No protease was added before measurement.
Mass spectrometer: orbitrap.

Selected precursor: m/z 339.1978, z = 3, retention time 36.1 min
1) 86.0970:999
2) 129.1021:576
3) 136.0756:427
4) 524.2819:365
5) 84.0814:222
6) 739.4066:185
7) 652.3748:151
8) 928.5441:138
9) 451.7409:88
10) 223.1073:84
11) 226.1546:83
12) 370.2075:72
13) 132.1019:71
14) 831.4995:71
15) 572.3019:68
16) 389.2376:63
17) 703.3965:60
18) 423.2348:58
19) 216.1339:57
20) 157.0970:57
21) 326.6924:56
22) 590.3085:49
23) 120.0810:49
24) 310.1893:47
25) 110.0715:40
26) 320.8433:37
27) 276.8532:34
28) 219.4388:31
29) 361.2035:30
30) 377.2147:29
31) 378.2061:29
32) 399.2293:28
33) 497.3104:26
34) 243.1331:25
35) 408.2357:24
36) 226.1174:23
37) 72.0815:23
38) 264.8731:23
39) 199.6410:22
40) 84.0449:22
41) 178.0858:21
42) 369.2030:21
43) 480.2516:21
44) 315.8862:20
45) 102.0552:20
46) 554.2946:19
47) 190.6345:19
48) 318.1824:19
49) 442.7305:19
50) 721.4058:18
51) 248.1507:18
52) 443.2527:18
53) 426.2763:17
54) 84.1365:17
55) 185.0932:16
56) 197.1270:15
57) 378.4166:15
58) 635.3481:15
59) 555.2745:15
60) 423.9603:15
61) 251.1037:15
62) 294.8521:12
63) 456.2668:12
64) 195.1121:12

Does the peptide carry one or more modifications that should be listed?
No, none.

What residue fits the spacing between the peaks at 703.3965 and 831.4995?
Between the peaks lies a gap of 128.1030, matching lysine (K), for which the residue mass is 128.0950.

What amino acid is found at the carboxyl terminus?
Leucine or isoleucine, symbol L/I.

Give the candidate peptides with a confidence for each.
SPKLSNKEL
Assignment confidence: 99%
Lower-ranked matches: -

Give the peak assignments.
mz,ion
84.0449,immonium E-H2O
84.0814,immonium K-NH3
86.0970,immonium L/I
102.0552,immonium E
132.1019,y1
157.0970,b3^2
185.0932,b2
243.1331,y2-H2O
248.1507,b5-H2O^2
310.1893,y8^3
389.2376,y3
426.2763,b4
456.2668,y8-NH3^2
572.3019,y5-H2O
590.3085,y5
703.3965,y6
831.4995,y7
928.5441,y8